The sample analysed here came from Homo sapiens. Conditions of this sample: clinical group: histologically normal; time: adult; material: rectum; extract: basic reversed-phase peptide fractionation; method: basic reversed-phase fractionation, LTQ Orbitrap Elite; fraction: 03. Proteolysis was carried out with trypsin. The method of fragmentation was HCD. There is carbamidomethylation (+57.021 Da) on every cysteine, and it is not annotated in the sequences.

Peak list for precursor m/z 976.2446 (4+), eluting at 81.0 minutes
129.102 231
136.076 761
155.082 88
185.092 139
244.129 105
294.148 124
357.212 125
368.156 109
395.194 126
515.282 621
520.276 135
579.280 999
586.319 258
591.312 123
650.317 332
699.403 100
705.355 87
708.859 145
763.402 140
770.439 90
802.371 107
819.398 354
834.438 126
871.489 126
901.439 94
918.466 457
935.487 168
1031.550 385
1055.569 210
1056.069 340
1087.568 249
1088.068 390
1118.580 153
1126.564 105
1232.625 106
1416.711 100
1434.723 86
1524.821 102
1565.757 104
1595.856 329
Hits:
1. KDLYANNVLSGGTTMYPGIADRMQKEITALAPSTM[+15.9949]K [confident]
Modified residues: oxidation on M35
Calculated monoisotopic mass: 3900.9424 Da
Precursor mass error: +1.8 ppm
Bond coverage: 20 of 35
Observed mass: 3900.949 Da
Peak identities: y1-H2O (129.102) | Imm-Y (136.076) | int. PG (155.082) | int. PS (185.092) | b2 (244.129) | y2 (294.148) | b3 (357.212) | y3 (395.194) | y5-CH4SO (515.282) | b4 (520.276) | y5 (579.280) | y6-CH4SO (586.319) | b5 (591.312) | y6 (650.317) | y7-CH4SO (699.403) | b6 (705.355) | b14-H2O++ (708.859) | y7 (763.402) | y8-CH4SO (770.439) | b7-NH3 (802.371) | b7 (819.398) | y8 (834.438) | y9-CH4SO (871.489) | b8-NH3 (901.439) | b8 (918.466) | y9 (935.487) | b9 (1031.550) | y20-CH4SO++ (1055.569) | y20-CH4SO++ isotope (1056.069) | y20++ (1087.568) | y20++ isotope (1088.068) | b10 (1118.580) | b12 (1232.625) | b14-H2O (1416.711) | b14 (1434.723) | b15 (1565.757)